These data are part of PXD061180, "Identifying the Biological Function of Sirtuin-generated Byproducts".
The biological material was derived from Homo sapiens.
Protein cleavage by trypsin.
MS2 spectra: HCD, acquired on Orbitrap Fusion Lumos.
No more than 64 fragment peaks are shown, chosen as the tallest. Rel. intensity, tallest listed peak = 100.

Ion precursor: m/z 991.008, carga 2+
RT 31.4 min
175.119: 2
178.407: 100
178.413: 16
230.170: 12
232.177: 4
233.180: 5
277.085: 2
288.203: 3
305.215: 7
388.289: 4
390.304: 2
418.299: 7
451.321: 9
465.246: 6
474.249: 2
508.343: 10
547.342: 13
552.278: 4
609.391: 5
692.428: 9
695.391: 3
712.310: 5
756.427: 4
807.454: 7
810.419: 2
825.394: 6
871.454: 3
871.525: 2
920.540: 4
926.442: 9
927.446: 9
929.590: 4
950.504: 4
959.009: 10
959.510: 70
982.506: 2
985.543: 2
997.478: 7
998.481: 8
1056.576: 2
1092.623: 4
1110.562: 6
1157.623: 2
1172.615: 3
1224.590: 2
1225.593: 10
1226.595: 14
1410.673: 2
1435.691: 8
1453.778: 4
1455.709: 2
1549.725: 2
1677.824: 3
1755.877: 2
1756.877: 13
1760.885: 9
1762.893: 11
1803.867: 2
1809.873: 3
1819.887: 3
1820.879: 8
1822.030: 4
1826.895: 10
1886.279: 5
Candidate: (+304.21)-C(+57.02)SC(+57.02)LTALDM(+15.99)TGK(+304.21)
Conf.: almost certain
Runners-up: none
Intensity explained: 30%
Cleavages seen: 11 of 11
Measured neutral mass: 1980.001 Da
Residues whose order the peaks leave open: none
Peak annotations: whole tag 305.215, y1+ 451.321, b1+ 465.246, y2+ 508.343, b2+ 552.278, y3+ 609.391, y4-CH4SO+ 692.428, b3+ 712.310, y4+ 756.427, y5-CH4SO+ 807.454, b4+ 825.394, y5+ 871.454, y6-CH4SO+ 920.540, b5+ 926.442, b5+ isotope 927.446, precursor-CH4SO++ 959.009, b6+ 997.478, b6+ isotope 998.481, y8-CH4SO+ 1092.623, b7+ 1110.562, b8+ 1225.593, b8+ isotope 1226.595